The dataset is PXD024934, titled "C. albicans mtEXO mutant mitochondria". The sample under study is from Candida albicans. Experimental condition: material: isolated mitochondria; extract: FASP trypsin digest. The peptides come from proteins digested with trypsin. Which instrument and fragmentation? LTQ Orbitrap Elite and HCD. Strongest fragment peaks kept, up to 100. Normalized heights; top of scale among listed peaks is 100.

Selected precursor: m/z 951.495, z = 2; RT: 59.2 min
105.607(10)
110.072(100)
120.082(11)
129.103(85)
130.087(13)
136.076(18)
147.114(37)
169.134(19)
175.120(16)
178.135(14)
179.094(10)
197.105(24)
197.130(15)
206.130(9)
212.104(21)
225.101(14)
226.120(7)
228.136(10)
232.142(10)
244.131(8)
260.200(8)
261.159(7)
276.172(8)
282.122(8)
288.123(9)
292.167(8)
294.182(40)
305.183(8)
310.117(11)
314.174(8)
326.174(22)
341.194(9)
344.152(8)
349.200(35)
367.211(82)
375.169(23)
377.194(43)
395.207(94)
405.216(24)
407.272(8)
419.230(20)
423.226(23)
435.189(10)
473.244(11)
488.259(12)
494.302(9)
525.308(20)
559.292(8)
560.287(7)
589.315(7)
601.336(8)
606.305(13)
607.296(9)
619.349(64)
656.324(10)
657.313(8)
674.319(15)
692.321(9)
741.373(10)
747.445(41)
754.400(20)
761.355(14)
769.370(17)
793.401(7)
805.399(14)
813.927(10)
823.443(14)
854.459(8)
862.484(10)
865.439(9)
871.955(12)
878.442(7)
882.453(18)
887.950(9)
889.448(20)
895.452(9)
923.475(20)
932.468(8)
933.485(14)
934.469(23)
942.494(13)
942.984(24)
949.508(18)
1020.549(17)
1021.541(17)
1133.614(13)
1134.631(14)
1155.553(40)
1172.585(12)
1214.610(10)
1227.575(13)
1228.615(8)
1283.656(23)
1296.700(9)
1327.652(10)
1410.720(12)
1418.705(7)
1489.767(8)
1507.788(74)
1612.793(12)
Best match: LGSHPNYLASDKPVEFK
Probability: 99%
PTMs: none
Theoretical neutral mass: 1900.9683 Da
Intensity explained: 67%
Bond coverage: 12 of 16
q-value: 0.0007
Species: Candida albicans
Precursor neutral mass: 1900.975 Da
Order not shown by the fragments: L1-H4, P13-V14
Fragment matches:
| m/z | ion |
|---|---|
| 147.114 | y1 |
| 294.182 | y2 |
| 423.226 | y3 |
| 619.349 | y5 |
| 747.445 | y6 |
| 862.484 | y7 |
| 949.508 | y8 |
| 1020.549 | y9 |
| 1133.614 | y10 |
| 1296.700 | y11 |
| 1410.720 | y12 |
| 1507.788 | y13 |
| 754.400 | y13++ |
| 395.207 | b4 |
| 606.305 | b6 |
| 769.370 | b7 |
| 882.453 | b8 |
| 1155.553 | b11 |
| 1283.656 | b12 |
| 878.442 | b16++ |
| 129.103 | y1-H2O |
| 130.087 | y1-NH3 |
| 276.172 | y2-H2O |
| 405.216 | y3-H2O |
| 601.336 | y5-H2O |
| 932.468 | y8-NH3 |
| 1489.767 | y13-H2O |
| 813.927 | y14-H2O++ |
| 377.194 | b4-H2O |
| 865.439 | b8-NH3 |
| 367.211 | a4 |
| 741.373 | a7 |
| 854.459 | a8 |
| 942.494 | parent-H2O++ |
| 942.984 | parent-NH3++ |
| 169.134 | internal PV-CO |
| 197.105 | internal SH-CO |
| 197.130 | internal PV |
| 212.104 | internal PN |
| 225.101 | internal SH |
| 244.131 | internal DK |
| 282.122 | internal GSH |
| 326.174 | internal PVE |
| 375.169 | internal PNY |
| 473.244 | internal PVEF |
| 559.292 | internal PNYLA |
| 110.072 | imm H |
| 120.082 | imm F |
| 136.076 | imm Y |